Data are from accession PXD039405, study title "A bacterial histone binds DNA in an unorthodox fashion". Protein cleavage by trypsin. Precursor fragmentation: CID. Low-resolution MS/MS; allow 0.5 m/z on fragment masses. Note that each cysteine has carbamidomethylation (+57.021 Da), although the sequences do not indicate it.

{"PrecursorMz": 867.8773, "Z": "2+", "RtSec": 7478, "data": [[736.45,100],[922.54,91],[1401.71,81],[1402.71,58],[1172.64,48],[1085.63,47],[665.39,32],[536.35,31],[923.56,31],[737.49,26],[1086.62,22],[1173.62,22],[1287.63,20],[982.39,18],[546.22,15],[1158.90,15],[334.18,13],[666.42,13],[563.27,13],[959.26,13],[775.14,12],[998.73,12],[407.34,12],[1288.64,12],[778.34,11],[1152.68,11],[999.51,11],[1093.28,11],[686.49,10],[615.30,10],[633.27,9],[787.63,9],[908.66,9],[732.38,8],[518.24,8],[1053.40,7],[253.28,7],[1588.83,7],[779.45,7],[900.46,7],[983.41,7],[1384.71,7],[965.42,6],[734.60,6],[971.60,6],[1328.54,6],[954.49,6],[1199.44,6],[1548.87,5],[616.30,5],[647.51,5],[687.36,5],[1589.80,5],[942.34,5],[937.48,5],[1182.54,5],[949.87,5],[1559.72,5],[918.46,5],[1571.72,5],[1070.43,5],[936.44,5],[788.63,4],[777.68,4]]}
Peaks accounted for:
y3+: 407.34
y4+: 536.35
y5+: 665.39
y6+: 736.45
y7+: 922.54
y8+: 1085.63
y9+: 1172.64
y10+: 1287.63
y11+: 1401.71
y12+: 1548.87
y12++: 775.14
b2+: 334.18
b4+: 563.27
b8+: 1070.43
b9+: 1199.44
b10+: 1328.54
b12+: 1588.83
y5-H2O+: 647.51
y11-NH3+: 1384.71
b4-NH3+: 546.22
b5-NH3+: 633.27
b7-NH3+: 982.39
b8-NH3+: 1053.40
b9-NH3+: 1182.54
b12-NH3+: 1571.72
y5+ iso1: 666.42
y6+ iso1: 737.49
y7+ iso1: 923.56
b7-NH3+ iso1: 983.41
y8+ iso1: 1086.62
y9+ iso1: 1173.62
y10+ iso1: 1288.64
y11+ iso1: 1402.71
b12+ iso1: 1589.80
Suggested sequence: WM[Oxidation]NDSYWAEEFLK
Assignment confidence: almost certain, 99%
Formula: C81H107N17O24S
Theoretical neutral mass: 1733.7396 Da
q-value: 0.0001
Residues the ladder does not order: F11-L12